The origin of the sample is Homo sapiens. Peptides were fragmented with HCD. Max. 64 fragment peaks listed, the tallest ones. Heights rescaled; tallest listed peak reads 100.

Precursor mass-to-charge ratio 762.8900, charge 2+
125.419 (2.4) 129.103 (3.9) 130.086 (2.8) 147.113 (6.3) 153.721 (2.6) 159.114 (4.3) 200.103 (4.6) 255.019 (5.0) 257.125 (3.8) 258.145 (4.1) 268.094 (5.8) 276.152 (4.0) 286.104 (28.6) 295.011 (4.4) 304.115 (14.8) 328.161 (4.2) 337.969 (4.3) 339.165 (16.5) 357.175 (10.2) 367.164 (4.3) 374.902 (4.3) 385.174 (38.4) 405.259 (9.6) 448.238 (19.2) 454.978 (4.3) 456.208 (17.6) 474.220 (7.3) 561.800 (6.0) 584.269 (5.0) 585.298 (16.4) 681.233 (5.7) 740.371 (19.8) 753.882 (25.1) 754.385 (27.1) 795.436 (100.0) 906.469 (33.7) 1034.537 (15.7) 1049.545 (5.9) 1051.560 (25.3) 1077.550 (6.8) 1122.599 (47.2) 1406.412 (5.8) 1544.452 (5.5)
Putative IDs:
  ESSVAQQPLHTAQ[Deamidated]K	firm
Formula: C64H105N19O24
Calculated mass: 1523.7580 Da
Mass error: +4.9 ppm
Cleavages seen: 8 of 13
Protein match: Glutamyl-tRNA(Gln) amidotransferase subunit B, mitochondrial (GATB, O75879)
Protein positions: 42-55
Measured neutral mass: 1523.765 Da
Annotation:
129.10 y1-18
130.09 y1-17
147.11 y1
200.10 int(AQ)
257.13 int(QQ)
258.15 y2-18
276.15 y2
286.10 b3-18
304.12 b3
328.16 int(AQQ)
385.17 b4-18
448.24 y4
456.21 b5-18
474.22 b5
561.80 y10^2+
584.27 b6-18
585.30 y5
753.88 precursor-18^2+
754.39 precursor-17^2+
795.44 y7
906.47 y8-17
1034.54 y9-17
1049.55 a10
1051.56 y9
1077.55 b10
1122.60 y10